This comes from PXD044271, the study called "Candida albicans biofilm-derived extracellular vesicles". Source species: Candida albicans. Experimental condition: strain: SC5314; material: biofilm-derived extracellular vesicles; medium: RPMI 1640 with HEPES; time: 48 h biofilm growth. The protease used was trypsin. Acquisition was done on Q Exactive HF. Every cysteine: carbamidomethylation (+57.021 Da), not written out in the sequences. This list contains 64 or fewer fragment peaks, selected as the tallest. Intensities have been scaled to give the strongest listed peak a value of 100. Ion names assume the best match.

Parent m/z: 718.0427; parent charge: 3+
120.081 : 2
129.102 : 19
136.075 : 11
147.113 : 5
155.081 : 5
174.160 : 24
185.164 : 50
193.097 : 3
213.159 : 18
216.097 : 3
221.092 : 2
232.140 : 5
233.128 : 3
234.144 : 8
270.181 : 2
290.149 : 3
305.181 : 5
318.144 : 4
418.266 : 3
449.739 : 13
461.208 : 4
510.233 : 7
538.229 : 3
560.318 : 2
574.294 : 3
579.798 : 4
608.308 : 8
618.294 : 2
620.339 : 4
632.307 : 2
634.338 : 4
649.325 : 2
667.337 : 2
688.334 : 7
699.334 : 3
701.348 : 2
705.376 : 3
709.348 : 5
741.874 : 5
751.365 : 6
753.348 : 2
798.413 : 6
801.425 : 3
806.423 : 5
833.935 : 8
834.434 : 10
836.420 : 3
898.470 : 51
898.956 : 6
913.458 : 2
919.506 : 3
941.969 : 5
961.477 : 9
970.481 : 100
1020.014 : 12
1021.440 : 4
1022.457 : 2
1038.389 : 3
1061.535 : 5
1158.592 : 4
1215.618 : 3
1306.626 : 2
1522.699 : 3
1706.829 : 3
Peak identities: 129.102 = y1-H2O | 136.075 = immonium Y | 147.113 = y1 | 185.164 = a2 | 213.159 = b2 | 234.144 = y2 | 270.181 = b3 | 305.181 = y3 | 418.266 = y4 | 608.308 = b11-H2O(2+) | 634.338 = y6 | 705.376 = y7 | 741.874 = y13(2+) | 798.413 = y14(2+) | 806.423 = y8 | 833.935 = y15(2+) | 834.434 = y15(2+) iso1 | 919.506 = y9 | 941.969 = y17(2+) | 961.477 = y18-H2O(2+) | 970.481 = y18(2+) | 1020.014 = y19(2+)
Proposed sequence: LVGSEALYREDLTASELASK
Match confidence: almost certain
Modifications: none | Elemental formula: C93H154N24O34 | Share of listed intensity explained: 57% | Cleavages seen: 14 of 19 | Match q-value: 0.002 | From protein: Glucan 1,3-beta-glucosidase BGL2 (BGL2, Q5AMT2) | Protein positions: 115-134 | Taxon: Candida albicans | Neutral mass: 2151.106 Da | Specificity: one end was not made by the enzyme | Residues the ladder does not order: S4-E5, Y8-D11, S15-E16